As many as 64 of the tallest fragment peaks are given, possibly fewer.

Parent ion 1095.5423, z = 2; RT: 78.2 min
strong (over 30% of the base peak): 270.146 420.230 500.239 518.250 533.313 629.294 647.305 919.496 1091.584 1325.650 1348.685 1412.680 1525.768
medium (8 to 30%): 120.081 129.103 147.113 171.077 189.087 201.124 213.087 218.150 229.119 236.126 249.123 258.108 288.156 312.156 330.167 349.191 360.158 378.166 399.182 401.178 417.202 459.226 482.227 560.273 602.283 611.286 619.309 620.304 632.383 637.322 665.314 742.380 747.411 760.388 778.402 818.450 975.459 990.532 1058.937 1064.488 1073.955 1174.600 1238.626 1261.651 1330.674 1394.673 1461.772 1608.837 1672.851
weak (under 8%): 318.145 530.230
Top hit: STVETFISSM(+15.99)TATADVLAMAK (confident, 99%)
Chemical formula: C93H156N22O34S2 | Calculated mass: 2189.0596 Da | Precursor mass error: +4.8 ppm | Protein: Cytochrome b-c1 complex subunit Rieske, mitochondrial (RIP1, P08067) | Residues: 73-93 | Protein's organism: Saccharomyces cerevisiae | Observed mass: 2189.070 Da
Fragment annotation: 147.113 [y1 +K]; 218.150 [y2 +A]; 349.191 [y3 +M]; 420.230 [y4 +A]; 533.313 [y5 +L]; 632.383 [y6 +V]; 747.411 [y7 +D]; 818.450 [y8 +A]; 919.496 [y9 +T]; 990.532 [y10 +A]; 1091.584 [y11 +T]; 1238.626 [y12 +M(+15.99)]; 1325.650 [y13 +S]; 1412.680 [y14 +S]; 1525.768 [y15 +I]; 1672.851 [y16 +F]; 189.087 [b2 +ST]; 288.156 [b3 +V]; 417.202 [b4 +E]; 518.250 [b5 +T]; 665.314 [b6 +F]; 778.402 [b7 +I]; 129.103 [y1-H2O]; 201.124 [y2-NH3]; 1261.651 [y13-CH4SO]; 1348.685 [y14-CH4SO]; 1394.673 [y14-H2O]; 1461.772 [y15-CH4SO]; 1608.837 [y16-CH4SO]; 171.077 [b2-H2O]; 270.146 [b3-H2O]; 500.239 [b5-H2O]; 647.305 [b6-H2O]; 760.388 [b7-H2O]; 637.322 [a6]; 229.119 [internal VE]; 249.123 [internal TF]; 312.156 [internal TVE-H2O]; 330.167 [internal TVE]; 360.158 [internal ETF-H2O]; 378.166 [internal ETF]; 120.081 [imm(F)]

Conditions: Organism of origin: Saccharomyces cerevisiae. Sample conditions: material: mitochondria; genotype: wild type; method: Orbitrap Exploris 480, DDA positive mode. The digest was prepared with trypsin. MS2 fragmentation method: HCD.